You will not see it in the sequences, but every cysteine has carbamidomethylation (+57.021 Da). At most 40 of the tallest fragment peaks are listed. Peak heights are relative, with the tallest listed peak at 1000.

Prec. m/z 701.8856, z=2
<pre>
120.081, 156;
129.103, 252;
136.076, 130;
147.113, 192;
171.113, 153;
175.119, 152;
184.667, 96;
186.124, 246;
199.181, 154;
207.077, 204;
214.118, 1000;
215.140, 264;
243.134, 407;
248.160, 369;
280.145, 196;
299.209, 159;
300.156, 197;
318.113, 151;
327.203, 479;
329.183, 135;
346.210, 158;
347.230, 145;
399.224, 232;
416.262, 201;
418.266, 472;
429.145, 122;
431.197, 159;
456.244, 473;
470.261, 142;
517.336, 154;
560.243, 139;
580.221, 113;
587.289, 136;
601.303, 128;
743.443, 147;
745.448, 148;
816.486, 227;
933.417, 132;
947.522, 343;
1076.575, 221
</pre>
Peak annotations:
129.103 y1-H2O
147.113 y1
171.113 internal-VA
186.124 a2
214.118 b2
215.140 internal-IE-CO
243.134 internal-IE
248.160 y2
299.209 a3
300.156 internal-ADL
318.113 internal-MAD
327.203 b3
347.230 y3
399.224 internal-ADLV
418.266 y4
431.197 internal-MADL
456.244 b4
517.336 y5
587.289 b5
745.448 y7
816.486 y8
947.522 y9
1076.575 y10
Peptide call: (+43.01)-GIIEMADLVAVTK (very strong)
PTMs: carbamylation on the N-terminus | Calculated monoisotopic mass: 1401.7538 Da | Error: +2.1 ppm | Matched intensity: 72% | Bonds covered: 10 of 12 | Source protein: Methylmalonic aciduria type A protein, mitochondrial (MMAA, Q8IVH4) | Neutral mass: 1401.757 Da

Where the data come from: The material is from Homo sapiens. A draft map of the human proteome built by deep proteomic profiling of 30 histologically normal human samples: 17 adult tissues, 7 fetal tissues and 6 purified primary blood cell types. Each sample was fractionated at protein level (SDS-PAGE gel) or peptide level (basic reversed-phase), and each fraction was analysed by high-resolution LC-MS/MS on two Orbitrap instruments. Sample details: clinical group: histologically normal; time: adult; material: CD4+ T cells; extract: basic reversed-phase peptide fractionation; method: basic reversed-phase fractionation, LTQ Orbitrap Elite; fraction: 15. Enzymatic digestion was performed using trypsin. Fragmentation used: HCD.